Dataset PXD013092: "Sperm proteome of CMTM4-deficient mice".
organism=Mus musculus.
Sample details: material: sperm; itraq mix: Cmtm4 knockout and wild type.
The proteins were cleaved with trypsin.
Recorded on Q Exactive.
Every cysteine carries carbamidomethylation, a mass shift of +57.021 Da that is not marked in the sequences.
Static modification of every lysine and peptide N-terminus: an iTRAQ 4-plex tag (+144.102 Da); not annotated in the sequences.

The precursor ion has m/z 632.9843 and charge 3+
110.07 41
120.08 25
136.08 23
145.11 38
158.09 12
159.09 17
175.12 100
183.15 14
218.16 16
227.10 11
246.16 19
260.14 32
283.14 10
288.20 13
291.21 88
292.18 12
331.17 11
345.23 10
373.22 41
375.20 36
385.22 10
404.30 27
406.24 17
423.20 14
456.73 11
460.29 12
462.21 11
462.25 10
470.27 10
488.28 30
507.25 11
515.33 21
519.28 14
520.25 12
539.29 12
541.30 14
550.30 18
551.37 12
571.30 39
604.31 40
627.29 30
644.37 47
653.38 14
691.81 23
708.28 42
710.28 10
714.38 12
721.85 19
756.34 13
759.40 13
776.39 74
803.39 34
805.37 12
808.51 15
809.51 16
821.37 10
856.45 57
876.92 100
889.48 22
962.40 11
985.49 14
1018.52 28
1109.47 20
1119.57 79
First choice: FYWDREPDELNIR (confidence 0.99)
PTMs: only the fixed ones; Chemical formula: C84[13C]3H125N22[15N]O25; Precursor error: +1.2 ppm; Share of listed intensity explained: 36%; Bond coverage: 10 of 12; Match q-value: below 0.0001; Source protein: Dynein, axonemal, heavy chain 10 (Dnah10, D3YYQ8); Observed mass: 1895.931 Da; Residues whose order the peaks leave open: W3-D4, L10-N11
Peak assignments:
110.07 41 unknown
120.08 25 F immonium
136.08 23 Y immonium
145.11 38 tag ion
158.09 12 y(1)-NH3
159.09 17 W immonium
175.12 100 y(1)
183.15 14 unknown
218.16 16 unknown
227.10 11 unknown
246.16 19 unknown
260.14 32 unknown
283.14 10 unknown
288.20 13 y(2)
291.21 88 unknown
292.18 12 b(1)
331.17 11 unknown
345.23 10 unknown
373.22 41 unknown
375.20 36 unknown
385.22 10 y(3)-NH3
404.30 27 unknown
406.24 17 unknown
423.20 14 unknown
456.73 11 b(5)++
460.29 12 unknown
462.21 11 unknown
462.25 10 unknown
470.27 10 unknown
488.28 30 unknown
507.25 11 unknown
515.33 21 y(4)
519.28 14 unknown
520.25 12 unknown
539.29 12 unknown
541.30 14 unknown
550.30 18 unknown
551.37 12 unknown
571.30 39 y(9)++
604.31 40 unknown
627.29 30 b(8)++
644.37 47 y(5)
653.38 14 unknown
691.81 23 b(9)++
708.28 42 unknown
710.28 10 unknown
714.38 12 unknown
721.85 19 y(11)++
756.34 13 b(4)
759.40 13 y(6)
776.39 74 unknown
803.39 34 y(12)++
805.37 12 b(11)++
808.51 15 unknown
809.51 16 unknown
821.37 10 unknown
856.45 57 y(7)
876.92 100 unknown
889.48 22 unknown
962.40 11 unknown
985.49 14 y(8)
1018.52 28 unknown
1109.47 20 unknown
1119.57 79 unknown